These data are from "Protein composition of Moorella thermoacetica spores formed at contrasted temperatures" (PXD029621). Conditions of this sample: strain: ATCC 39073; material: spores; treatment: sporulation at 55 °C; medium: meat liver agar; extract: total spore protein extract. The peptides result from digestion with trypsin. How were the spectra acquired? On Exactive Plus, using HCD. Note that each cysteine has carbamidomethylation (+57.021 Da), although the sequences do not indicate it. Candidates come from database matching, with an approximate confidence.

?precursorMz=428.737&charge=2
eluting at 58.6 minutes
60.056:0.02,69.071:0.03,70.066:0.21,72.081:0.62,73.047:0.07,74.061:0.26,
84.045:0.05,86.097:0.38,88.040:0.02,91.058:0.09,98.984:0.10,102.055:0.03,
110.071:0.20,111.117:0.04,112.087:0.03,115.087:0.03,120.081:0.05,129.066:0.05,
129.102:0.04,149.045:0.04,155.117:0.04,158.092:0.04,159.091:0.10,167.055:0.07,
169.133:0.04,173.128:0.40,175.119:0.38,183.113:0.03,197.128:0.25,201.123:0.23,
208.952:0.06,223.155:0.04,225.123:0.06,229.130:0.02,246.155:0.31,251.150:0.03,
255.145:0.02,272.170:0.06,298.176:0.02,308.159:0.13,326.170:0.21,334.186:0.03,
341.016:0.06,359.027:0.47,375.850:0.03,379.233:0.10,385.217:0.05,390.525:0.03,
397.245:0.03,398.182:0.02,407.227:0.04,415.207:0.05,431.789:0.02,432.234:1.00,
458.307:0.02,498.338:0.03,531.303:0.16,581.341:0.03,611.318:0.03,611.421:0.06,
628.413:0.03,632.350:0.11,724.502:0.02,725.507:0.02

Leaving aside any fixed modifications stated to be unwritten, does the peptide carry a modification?
Yes, this peptide has cyclisation to pyroglutamate on the N-terminus.

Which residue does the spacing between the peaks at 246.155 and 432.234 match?
Between the peaks lies a gap of 186.079, matching tryptophan (W), for which the residue mass is 186.079.

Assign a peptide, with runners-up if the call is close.
[Gln->pyro-Glu]-QITVWAR (secure)

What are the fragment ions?
imm. V (72.08), imm. T (74.06), a1 (84.05), imm. L/I (86.10), imm. R-NH3 (112.09), y1-NH3 (158.09), imm. W (159.09), int. TV-CO (173.13), y1 (175.12), int. TV-H2O (183.11), a2 (197.13), int. TV (201.12), b2 (225.12), y2-NH3 (229.13), y2 (246.16), a3 (298.18), b3-H2O (308.16), b3 (326.17), b4-H2O (407.23), y3-NH3 (415.21), y3 (432.23), y4 (531.30), b5 (611.32), y5 (632.35)

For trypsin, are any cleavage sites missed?
No, none.